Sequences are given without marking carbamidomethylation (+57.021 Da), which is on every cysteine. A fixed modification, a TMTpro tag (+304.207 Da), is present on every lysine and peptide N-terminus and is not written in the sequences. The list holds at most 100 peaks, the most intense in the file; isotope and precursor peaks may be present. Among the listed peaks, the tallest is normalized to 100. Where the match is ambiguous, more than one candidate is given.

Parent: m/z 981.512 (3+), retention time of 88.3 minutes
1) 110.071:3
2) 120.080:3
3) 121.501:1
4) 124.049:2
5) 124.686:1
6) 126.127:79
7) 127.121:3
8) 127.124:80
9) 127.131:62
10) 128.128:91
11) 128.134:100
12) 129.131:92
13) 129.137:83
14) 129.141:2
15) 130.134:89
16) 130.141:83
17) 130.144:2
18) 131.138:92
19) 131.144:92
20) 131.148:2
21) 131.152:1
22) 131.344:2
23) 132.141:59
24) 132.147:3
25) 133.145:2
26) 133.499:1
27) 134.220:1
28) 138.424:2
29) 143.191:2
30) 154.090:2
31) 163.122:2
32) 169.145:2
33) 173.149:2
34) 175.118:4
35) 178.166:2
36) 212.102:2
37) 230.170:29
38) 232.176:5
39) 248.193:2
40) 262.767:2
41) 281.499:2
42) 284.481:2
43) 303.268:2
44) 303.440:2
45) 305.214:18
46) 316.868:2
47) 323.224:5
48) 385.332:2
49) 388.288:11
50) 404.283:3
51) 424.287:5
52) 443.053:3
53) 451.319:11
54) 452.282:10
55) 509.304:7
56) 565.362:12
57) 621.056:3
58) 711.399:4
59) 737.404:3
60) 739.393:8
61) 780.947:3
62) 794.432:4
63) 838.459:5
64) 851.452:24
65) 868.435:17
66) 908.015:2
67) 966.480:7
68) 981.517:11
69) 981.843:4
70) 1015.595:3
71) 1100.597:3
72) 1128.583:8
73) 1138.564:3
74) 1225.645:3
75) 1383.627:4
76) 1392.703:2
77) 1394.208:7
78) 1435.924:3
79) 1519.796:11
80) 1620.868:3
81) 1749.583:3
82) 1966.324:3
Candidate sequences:
1) FGTEELFKDEATDGGGDNK [very strong, 99%]
Elemental formula: C110[13C]21H203N25[15N]6O44
Theoretical neutral mass: 2941.5127 Da
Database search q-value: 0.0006
Residues whose order the peaks leave open: T3-E4, L6-F7, A11-T12, G16-D17
Peaks accounted for: 120.080 (imm F); 126.127 (reporter); 127.121 (reporter); 127.124 (reporter); 127.131 (reporter); 128.128 (reporter); 128.134 (reporter); 129.131 (reporter); 129.137 (reporter); 129.141 (reporter); 130.134 (reporter); 130.141 (reporter); 130.144 (reporter); 131.138 (reporter); 131.144 (reporter); 131.148 (reporter); 131.152 (reporter); 132.141 (reporter); 132.147 (reporter); 133.145 (reporter); 305.214 (tag ion); 424.287 (a1); 451.319 (y1); 452.282 (b1); 509.304 (b2); 565.362 (y2); 711.399 (a4); 737.404 (y4); 739.393 (b4); 780.947 (b8^2); 794.432 (y5); 838.459 (b9^2); 851.452 (y6); 868.435 (b5); 966.480 (y7); 1100.597 (a7); 1128.583 (b7); 1138.564 (y9)

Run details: The sample analysed here came from Mus musculus. Recorded for this sample: material: chondrocytes; extract: total protein (unenriched); fraction: 12. Digestion: trypsin. The mass spectrometer used for acquisition was Orbitrap Fusion Lumos.